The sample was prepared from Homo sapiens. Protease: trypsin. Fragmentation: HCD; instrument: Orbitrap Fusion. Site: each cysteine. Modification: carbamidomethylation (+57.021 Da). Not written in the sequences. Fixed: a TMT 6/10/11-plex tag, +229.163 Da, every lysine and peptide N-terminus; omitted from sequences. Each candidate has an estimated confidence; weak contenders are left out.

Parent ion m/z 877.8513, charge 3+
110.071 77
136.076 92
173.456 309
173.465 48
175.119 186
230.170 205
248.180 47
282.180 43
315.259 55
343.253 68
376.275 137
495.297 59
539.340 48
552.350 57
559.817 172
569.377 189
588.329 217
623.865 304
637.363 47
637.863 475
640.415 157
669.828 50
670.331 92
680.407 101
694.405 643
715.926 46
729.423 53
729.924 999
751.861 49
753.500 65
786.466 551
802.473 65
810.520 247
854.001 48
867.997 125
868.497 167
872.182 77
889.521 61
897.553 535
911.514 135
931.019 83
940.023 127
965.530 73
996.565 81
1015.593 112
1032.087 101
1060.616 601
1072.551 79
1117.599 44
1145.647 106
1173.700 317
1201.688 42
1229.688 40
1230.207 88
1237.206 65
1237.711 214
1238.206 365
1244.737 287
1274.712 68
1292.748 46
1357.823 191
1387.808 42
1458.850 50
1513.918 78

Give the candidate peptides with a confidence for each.
ICKEEGVLALYSGIAPALLR
Confidence: 99%
Not ruled out: none in contention

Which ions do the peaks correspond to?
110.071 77 unassigned
136.076 92 immonium Y
173.456 309 unassigned
173.465 48 unassigned
175.119 186 y1
230.170 205 whole tag
248.180 47 unassigned
282.180 43 internal IAP
315.259 55 a1
343.253 68 b1
376.275 137 unassigned
495.297 59 b4++
539.340 48 unassigned
552.350 57 y5-NH3
559.817 172 b5++
569.377 189 y5
588.329 217 b6++
623.865 304 unassigned
637.363 47 unassigned
637.863 475 b7++
640.415 157 y6
669.828 50 unassigned
670.331 92 unassigned
680.407 101 unassigned
694.405 643 b8++
715.926 46 unassigned
729.423 53 unassigned
729.924 999 b9++
751.861 49 unassigned
753.500 65 y7
786.466 551 b10++
802.473 65 unassigned
810.520 247 y8
854.001 48 unassigned
867.997 125 b11++
868.497 167 b11++ M+1
872.182 77 unassigned
889.521 61 unassigned
897.553 535 y9
911.514 135 b12++
931.019 83 b13-H2O++
940.023 127 b13++
965.530 73 unassigned
996.565 81 b14++
1015.593 112 unassigned
1032.087 101 b15++
1060.616 601 y10
1072.551 79 unassigned
1117.599 44 unassigned
1145.647 106 unassigned
1173.700 317 y11
1201.688 42 unassigned
1229.688 40 unassigned
1230.207 88 unassigned
1237.206 65 unassigned
1237.711 214 unassigned
1238.206 365 unassigned
1244.737 287 y12
1274.712 68 b7
1292.748 46 unassigned
1357.823 191 y13
1387.808 42 b8
1458.850 50 b9
1513.918 78 y15